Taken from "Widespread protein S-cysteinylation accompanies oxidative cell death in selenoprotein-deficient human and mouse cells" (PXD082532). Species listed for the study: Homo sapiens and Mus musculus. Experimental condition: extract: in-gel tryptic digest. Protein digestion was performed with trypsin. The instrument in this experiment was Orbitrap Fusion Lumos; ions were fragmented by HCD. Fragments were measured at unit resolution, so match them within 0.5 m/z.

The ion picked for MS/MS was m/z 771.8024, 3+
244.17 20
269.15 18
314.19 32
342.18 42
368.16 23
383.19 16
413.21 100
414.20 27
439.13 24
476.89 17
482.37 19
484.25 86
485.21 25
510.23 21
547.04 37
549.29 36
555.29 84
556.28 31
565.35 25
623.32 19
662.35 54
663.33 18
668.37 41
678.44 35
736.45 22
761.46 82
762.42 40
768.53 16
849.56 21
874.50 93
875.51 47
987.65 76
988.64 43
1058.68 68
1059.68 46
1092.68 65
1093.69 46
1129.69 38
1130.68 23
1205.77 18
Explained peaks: 244.17 y2 +PK, 768.53 y7, 1092.68 y10 +PNI, 547.04 y10++, 1205.77 y11 +L, 269.15 b2 +(+42.01)-LL, 383.19 b4 +GG, 482.37 b5 +V, 476.89 b10++, 555.29 b12++ +GV, 623.32 y6-NH3, 565.35 b6-H2O, 678.44 b7-H2O, 1093.69 y10 isotope
Best hit: (+42.01)-LLGGVTIAQGGVLPNIQAVLLPK [40%]; or something unlisted [60%]